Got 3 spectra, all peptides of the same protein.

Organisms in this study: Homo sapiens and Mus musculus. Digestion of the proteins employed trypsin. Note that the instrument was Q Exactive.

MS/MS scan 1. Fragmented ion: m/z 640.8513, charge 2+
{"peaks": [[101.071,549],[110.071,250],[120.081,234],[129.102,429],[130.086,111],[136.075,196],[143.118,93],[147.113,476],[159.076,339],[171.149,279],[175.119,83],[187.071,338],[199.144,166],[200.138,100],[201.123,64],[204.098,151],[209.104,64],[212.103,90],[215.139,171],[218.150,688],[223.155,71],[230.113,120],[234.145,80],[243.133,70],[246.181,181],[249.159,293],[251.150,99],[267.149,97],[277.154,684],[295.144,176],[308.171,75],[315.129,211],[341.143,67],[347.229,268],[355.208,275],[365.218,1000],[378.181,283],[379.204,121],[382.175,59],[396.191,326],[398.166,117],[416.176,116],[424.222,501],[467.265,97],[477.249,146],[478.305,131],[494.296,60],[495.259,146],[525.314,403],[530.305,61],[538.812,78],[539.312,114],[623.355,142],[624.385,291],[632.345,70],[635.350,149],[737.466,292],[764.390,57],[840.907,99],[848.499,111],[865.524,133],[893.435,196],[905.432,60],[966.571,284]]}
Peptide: DAQTQLVGLHAK
Est. probability: 99%
Fragment assignments:
218.15,y(2)
101.07,imm. Q
147.11,y(1)
129.10,y(1)-H2O
525.31,y(5)
159.08,a(2)
187.07,b(2)
737.47,y(7)
624.39,y(6)
966.57,y(9)
355.21,y(3)
110.07,imm. H
315.13,b(3)
865.52,y(8)
398.17,b(4)-H2O
416.18,b(4)
130.09,y(1)-NH3
848.50,y(8)-NH3
200.14,y(2)-H2O
538.81,y(10)-H2O(2+)
308.17,internal GLH
201.12,y(2)-NH3

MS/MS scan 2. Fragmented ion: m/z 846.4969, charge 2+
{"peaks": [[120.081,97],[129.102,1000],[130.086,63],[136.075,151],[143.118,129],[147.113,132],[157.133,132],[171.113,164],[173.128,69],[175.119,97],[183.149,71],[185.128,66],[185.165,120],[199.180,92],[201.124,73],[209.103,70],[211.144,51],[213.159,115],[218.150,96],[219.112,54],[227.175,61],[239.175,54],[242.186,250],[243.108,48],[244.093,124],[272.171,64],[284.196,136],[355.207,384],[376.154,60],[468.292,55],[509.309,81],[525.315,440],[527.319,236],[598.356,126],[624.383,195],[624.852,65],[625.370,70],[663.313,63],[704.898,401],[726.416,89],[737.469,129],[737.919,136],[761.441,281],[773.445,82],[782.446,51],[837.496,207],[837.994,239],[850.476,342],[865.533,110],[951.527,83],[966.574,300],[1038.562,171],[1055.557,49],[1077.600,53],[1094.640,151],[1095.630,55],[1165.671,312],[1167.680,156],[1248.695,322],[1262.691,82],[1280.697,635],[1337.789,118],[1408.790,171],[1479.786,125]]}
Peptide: GLLKDAQTQLVGLHAK
Est. probability: 99%
Fragment assignments:
129.10,y(1)-H2O
1280.70,y(12)
525.32,y(5)
704.90,y(13)(2+)
355.21,y(3)
1165.67,y(11)
966.57,y(9)
761.44,y(14)(2+)
242.19,internal LK
837.99,precursor-H2O(2+)+i
527.32,b(5)
837.50,precursor-H2O(2+)
624.38,y(6)
1408.79,y(13)
171.11,b(2)
1167.68,b(11)
1094.64,y(10)
284.20,b(3)
737.92,b(14)(2+)
147.11,y(1)
737.47,y(7)
143.12,a(2)
598.36,b(6)
185.17,internal LV-CO
1337.79,b(13)
213.16,internal LV
865.53,y(8)
218.15,y(2)
199.18,internal LL-CO
726.42,b(7)
773.45,b(15)(2+)
1262.69,y(12)-H2O
509.31,b(5)-H2O
201.12,y(2)-NH3
209.10,internal HA
130.09,y(1)-NH3
227.18,internal LL
468.29,y(4)
1077.60,y(10)-NH3

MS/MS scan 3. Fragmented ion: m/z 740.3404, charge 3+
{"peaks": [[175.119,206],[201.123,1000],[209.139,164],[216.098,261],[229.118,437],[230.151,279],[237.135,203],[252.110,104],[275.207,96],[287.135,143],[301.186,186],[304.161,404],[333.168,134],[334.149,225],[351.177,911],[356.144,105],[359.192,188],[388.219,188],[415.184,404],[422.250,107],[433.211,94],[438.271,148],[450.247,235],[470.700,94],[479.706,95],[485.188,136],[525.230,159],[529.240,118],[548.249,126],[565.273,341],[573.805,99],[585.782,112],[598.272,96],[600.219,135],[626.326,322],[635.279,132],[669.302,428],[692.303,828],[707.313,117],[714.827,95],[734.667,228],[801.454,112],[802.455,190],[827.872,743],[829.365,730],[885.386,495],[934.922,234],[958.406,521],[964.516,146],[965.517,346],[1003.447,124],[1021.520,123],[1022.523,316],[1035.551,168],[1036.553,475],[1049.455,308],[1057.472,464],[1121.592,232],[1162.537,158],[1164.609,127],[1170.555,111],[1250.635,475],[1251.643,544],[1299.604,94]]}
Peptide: VNHVDPEEEIVEHGAMEER
Est. probability: 99%
Fragment assignments:
201.12,internal VE-CO
351.18,b(3)
692.30,y(6)
827.87,y(14)(2+)
829.37,y(7)
958.41,y(8)
885.39,y(15)(2+)
1057.47,y(9)
229.12,internal VE
669.30,y(17)(3+)
304.16,y(2)
415.18,y(7)(2+)
565.27,b(5)
1049.46,b(9)
450.25,b(4)
934.92,y(16)(2+)
734.67,precursor-NH3(3+)
334.15,b(3)-NH3
175.12,y(1)
237.14,internal HV
209.14,internal HV-CO
525.23,b(9)(2+)
1162.54,b(10)
287.14,y(2)-NH3
485.19,internal PEEE
333.17,b(3)-H2O
635.28,y(5)
548.25,b(5)-NH3
1003.45,y(17)(2+)
529.24,y(9)(2+)
707.31,y(18)(3+)
585.78,y(10)(2+)
1170.56,y(10)
422.25,a(4)
356.14,internal PEE
252.11,internal NH
598.27,internal PEEEI
479.71,y(8)(2+)
714.83,y(12)(2+)
1299.60,y(11)
470.70,y(8)-H2O(2+)
Further peaks fit a co-eluting peptide: TKEVYELLDSPGK, charge 2, m/z 739.89; its peaks: b(2) 230.15, y(3) 301.19, b(3) 359.19, y(4) 388.22, y(9) 1021.52

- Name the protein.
  Sperm-associated antigen 5 (SPAG5, Q96R06, Homo sapiens).

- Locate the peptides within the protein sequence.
  VNHVDPEEEIVEHGAMEER (260-278), GLLKDAQTQLVGLHAK (611-626), DAQTQLVGLHAK (615-626).

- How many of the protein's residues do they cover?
  Covered residues: 35/1193 (3%).